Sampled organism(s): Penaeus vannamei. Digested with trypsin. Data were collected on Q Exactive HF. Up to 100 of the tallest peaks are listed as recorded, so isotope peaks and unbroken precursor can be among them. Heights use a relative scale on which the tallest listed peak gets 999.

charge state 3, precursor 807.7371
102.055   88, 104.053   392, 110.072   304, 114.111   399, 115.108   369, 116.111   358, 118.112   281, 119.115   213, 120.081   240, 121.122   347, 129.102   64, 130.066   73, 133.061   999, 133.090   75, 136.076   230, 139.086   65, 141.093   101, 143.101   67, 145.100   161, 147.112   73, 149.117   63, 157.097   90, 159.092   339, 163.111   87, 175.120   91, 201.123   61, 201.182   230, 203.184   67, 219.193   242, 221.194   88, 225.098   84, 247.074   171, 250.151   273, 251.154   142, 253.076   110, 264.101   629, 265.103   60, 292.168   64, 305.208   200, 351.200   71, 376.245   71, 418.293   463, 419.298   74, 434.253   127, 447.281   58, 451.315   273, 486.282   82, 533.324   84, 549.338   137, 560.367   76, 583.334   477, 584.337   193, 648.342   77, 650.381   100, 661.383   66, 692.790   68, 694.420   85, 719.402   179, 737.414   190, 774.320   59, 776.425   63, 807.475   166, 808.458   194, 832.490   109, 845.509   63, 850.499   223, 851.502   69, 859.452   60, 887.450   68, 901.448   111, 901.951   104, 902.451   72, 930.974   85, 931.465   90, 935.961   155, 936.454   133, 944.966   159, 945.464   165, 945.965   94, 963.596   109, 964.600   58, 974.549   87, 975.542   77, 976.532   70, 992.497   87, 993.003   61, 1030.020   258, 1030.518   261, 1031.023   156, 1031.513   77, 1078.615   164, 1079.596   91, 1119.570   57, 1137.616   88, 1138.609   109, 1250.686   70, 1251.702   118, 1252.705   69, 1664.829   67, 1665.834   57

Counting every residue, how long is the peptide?
Number of residues: 20.

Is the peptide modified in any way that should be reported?
Affirmative: an iTRAQ 8-plex tag on the N-terminus.

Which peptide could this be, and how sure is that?
[+304.2054]-IMTSLIDGEEGVDHSIGVMN (prob. 0.99)

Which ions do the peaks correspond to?
102.055 [immonium E], 104.053 [immonium M], 110.072 [immonium H], 114.111 [tag reporter], 115.108 [tag reporter], 116.111 [tag reporter], 118.112 [tag reporter], 119.115 [tag reporter], 121.122 [tag reporter], 129.102 [int GV-CO], 133.061 [y1], 157.097 [int GV], 201.123 [int SL], 225.098 [int HS], 247.074 [y2-NH3], 264.101 [y2], 265.103 [y2 13C], 418.293 [b1], 419.298 [b1 13C], 549.338 [b2], 650.381 [b3], 719.402 [b4-H2O], 737.414 [b4], 832.490 [b5-H2O], 850.499 [b5], 851.502 [b5 13C], 901.448 [b14²⁺], 901.951 [b14²⁺ 13C], 902.451 [b14²⁺ 13C2], 935.961 [b15-H2O²⁺], 944.966 [b15²⁺], 945.464 [b15²⁺ 13C], 945.965 [b15²⁺ 13C2], 963.596 [b6], 964.600 [b6 13C], 992.497 [b16-H2O²⁺], 993.003 [b16-H2O²⁺ 13C], 1030.020 [b17²⁺], 1030.518 [b17²⁺ 13C], 1031.023 [b17²⁺ 13C2], 1078.615 [b7], 1664.829 [b13], 1665.834 [b13 13C]

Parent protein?
Hemolymph clottable protein (A8DR94), residues 484 to 503 (not unique: other genes encoding it, 1).